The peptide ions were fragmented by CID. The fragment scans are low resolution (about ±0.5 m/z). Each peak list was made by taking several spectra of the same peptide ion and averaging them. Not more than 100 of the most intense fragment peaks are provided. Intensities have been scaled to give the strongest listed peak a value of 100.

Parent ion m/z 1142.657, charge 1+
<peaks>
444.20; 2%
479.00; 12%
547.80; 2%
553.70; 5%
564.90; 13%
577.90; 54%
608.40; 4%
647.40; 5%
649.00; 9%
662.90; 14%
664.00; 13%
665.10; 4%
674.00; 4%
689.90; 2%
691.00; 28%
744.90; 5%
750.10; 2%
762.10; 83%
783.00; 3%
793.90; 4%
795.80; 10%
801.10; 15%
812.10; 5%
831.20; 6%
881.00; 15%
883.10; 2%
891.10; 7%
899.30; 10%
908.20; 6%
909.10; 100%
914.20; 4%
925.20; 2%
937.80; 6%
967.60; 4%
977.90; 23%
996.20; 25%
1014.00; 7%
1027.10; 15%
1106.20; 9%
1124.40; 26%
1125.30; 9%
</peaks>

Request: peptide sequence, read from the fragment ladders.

The precursor at m/z 1142.657, charge 1+, has a neutral mass of 1141.650 Da.

y fragments, read from the C-terminus, starting with one water and one proton (19.018):
y 564.90: +545.88 = an unread stretch
y 801.10: +236.20 = a gap (could be H + V, in either order)
y 914.20: +113.10 = L/I
Subtracting the last y ion from MH+: 228.46 = a gap (could be D + L/I, or E + V, or M + P, or N + N, in either order)

Here is the b series, read from the N-terminus and starting from a proton (1.007):
b 479.00: +477.99 = an unread stretch
b 577.90: +98.90 = V
b 691.00: +113.10 = L/I
b 762.10: +71.10 = A
b 909.10: +147.00 = F
b 996.20: +87.10 = S
Delta (MH+ - H2O - last b): 128.45 = K/Q

b 479.00 plus y 801.10 differs from the neutral mass plus two protons by 136.44 = H

Combined: {228.46}LHVLAFS(K/Q). These steps give only the mass of each gap. L = Leu or Ile.

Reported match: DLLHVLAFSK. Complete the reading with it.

228.46 = DL (calculated 228.111)
Total: 1141.650 Da calculated, 1141.650 Da from the precursor.

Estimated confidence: confident
Assigned peaks: {"564.90": "y5", "801.10": "y7", "914.20": "y8", "479.00": "b4", "577.90": "b5", "691.00": "b6", "762.10": "b7", "909.10": "b8", "996.20": "b9", "891.10": "b8-H2O", "1124.40": "p-H2O"}